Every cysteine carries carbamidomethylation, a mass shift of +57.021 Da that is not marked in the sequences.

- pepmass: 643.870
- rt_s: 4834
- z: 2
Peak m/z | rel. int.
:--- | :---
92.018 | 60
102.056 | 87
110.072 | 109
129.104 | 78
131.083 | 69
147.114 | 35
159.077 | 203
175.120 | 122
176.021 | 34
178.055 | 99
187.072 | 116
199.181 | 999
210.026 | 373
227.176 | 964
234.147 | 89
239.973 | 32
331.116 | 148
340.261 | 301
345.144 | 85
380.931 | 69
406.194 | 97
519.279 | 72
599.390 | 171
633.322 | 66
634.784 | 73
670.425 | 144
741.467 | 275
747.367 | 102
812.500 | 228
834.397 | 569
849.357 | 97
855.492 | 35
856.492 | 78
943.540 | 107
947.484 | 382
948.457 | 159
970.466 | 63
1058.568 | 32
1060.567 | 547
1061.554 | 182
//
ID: IILISNNLGDSK 99%
Mods: none
Elemental formula: C56H99N15O19
Calculated mass: 1285.7242 Da
Share of listed intensity explained: 57%
Backbone bonds with an ion: 9 of 11
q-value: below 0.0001
Residues whose order the peaks leave open: G9-D10
Fragment annotation: 129.10 is y1-H2O, 147.11 is y1, 199.18 is a2, 227.18 is b2, 234.15 is y2, 340.26 is b3, 406.19 is y4, 519.28 is y5, 633.32 is y6, 747.37 is y7, 834.40 is y8, 947.48 is y9, 1060.57 is y10
Further peaks fit a co-eluting peptide: SAADMAAAPLTIR, charge 2, m/z 644.34; its peaks: 159.08 is b2, 175.12 is y1, 345.14 is b4, 599.39 is y5, 670.43 is y6, 741.47 is y7, 812.50 is y8, 943.54 is y9, 1058.57 is y10

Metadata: Digestion was done with trypsin. MS/MS acquired on Q Exactive.